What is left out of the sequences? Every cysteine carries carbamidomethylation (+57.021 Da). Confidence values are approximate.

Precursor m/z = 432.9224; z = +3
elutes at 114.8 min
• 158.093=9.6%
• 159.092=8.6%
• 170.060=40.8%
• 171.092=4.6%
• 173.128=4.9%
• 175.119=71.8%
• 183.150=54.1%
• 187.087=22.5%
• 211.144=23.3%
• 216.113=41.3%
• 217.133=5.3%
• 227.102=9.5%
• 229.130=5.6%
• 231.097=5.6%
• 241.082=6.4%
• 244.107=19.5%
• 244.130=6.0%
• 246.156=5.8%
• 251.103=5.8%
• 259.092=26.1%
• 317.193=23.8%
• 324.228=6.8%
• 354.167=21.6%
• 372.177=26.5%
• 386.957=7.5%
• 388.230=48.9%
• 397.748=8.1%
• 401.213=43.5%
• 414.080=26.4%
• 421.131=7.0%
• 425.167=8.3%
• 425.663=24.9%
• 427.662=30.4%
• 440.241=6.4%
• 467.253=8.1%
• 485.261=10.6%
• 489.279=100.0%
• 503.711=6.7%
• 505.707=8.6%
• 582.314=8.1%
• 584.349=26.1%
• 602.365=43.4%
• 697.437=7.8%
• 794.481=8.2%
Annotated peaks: y1 = 175.119; y2 = 246.156; y3 = 317.193; y4 = 388.230; y5 = 489.279; y6 = 602.365; b2 = 259.092; b3 = 372.177; b4 = 485.261; b5 = 582.314; y1-NH3 = 158.093; y2-NH3 = 229.130; y7-H2O = 697.437; y8-H2O = 794.481; y8-H2O++ = 397.748; b2-H2O = 241.082; b3-H2O = 354.167; b4-H2O = 467.253; a2 = 231.097; internal LP-CO = 183.150; internal LP = 211.144; internal TAA = 244.130; internal LLP = 324.228
Candidate peptides:
1. EELLPILTAAAR, near certain, 99%
Share of listed intensity explained: 60% | Cleavages seen: 10 of 11 | Protein match: Putative NAD(P)H nitroreductase (SPO0935, Q5LUW7) | Residues: 31-42 | Taxon: Ruegeria pomeroyi | Precursor neutral mass: 1295.745 Da

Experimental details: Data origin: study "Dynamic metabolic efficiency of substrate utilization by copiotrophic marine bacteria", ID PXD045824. The study's record names Alteromonas macleodii and Ruegeria pomeroyi DSS-3. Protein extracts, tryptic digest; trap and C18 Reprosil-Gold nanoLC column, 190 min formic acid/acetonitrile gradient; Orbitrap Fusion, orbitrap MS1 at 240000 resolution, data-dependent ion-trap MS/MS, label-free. Conditions of this sample: strain: DSS-3; material: cells; medium: acetate. enzyme=trypsin. Spectra were acquired on Orbitrap Fusion.